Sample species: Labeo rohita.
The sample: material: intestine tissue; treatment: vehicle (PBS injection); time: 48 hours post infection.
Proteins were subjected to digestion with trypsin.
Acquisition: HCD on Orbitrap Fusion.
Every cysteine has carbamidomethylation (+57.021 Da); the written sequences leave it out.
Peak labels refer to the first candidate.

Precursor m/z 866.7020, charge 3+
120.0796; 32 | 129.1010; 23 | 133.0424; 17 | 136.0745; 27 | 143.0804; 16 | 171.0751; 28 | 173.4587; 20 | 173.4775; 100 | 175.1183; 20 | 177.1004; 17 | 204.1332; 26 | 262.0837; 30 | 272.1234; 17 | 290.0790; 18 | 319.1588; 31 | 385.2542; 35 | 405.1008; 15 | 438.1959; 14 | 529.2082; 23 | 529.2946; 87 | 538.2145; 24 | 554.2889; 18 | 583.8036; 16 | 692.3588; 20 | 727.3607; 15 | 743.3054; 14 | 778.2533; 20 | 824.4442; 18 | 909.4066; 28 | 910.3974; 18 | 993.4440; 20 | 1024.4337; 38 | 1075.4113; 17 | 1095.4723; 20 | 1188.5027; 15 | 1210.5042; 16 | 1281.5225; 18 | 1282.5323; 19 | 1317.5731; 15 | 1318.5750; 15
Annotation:
| m/z | ion |
|---|---|
| 529.2946 | y5 |
| 1024.4337 | y9 |
| 319.1588 | y3 |
| 262.0837 | a2 |
| 909.4066 | y8 |
| 136.0745 | Y immonium |
| 204.1332 | y2 |
| 538.2145 | b9++ |
| 129.1010 | y1-H2O |
| 529.2082 | b9-H2O++ |
| 778.2533 | b6 |
| 1095.4723 | y10 |
| 692.3588 | y6 |
| 1282.5323 | y12 M+1 |
| 290.0790 | b2 |
| 1281.5225 | y12 |
| 1075.4113 | b9 |
| 133.0424 | a1 |
| 1210.5042 | y11 |
| 405.1008 | b3 |
| 1188.5027 | b10 |
| 743.3054 | b13-H2O++ |
Peptide call: CEDCGRPLSIEADADGCYPLDGK, 99%
PTMs: only the fixed ones | Formula: C105H164N30O41S3 | Monoisotopic mass: 2597.0832 Da | Mass error: +0.4 ppm | Bonds covered: 14 of 22 | Protein's organism: Labeo rohita | Measured neutral mass: 2597.084 Da | Order not shown by the fragments: C1-E2, C4-R6, P7-S9, G16-C17, P19-L20, G22-K23